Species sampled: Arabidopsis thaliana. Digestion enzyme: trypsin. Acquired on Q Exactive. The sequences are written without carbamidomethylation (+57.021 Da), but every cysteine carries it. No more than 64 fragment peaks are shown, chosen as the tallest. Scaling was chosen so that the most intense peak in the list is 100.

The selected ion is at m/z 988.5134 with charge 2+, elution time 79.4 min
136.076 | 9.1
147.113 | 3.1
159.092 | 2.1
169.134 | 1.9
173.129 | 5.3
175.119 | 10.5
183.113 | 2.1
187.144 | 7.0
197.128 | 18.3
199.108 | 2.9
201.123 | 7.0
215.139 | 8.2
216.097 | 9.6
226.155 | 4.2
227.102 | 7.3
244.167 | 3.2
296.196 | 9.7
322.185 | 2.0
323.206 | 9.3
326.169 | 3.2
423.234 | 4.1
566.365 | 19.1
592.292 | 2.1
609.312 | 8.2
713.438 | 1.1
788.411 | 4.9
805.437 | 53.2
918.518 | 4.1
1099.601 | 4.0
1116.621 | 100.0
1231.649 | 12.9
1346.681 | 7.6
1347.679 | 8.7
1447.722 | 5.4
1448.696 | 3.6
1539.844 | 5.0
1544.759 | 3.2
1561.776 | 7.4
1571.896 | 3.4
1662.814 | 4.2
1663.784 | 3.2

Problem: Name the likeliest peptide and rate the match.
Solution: LTVTNTDDPTLPVWTFR (99%)

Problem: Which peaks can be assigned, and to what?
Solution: Imm-W 159.09; internal TV-CO 173.13; y1 175.12; internal TV-H2O 183.11; a2 187.14; b2-H2O 197.13; internal PT 199.11; internal TV 201.12; b2 215.14; internal TN 216.10; b3-H2O 296.20; y2 322.19; y3 423.23; y4-NH3 592.29; y4 609.31; y6-NH3 788.41; y6 805.44; y7 918.52; y9-NH3 1099.60; y9 1116.62; y10 1231.65; y11 1346.68; y11 isotope 1347.68; y12 1447.72; y13-NH3 1544.76; y13 1561.78; y14 1662.81

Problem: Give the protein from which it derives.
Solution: Oligopeptide transporter 4 (OPT4, Q9FME8), residues 20 to 36; the same sequence is also encoded elsewhere (other genes: 3).

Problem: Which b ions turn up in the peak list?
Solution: b2.

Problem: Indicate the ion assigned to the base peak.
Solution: The peak at m/z 1116.621 is the ion y9, which here means the last 9 residues (PTLPVWTFR), charge 1+.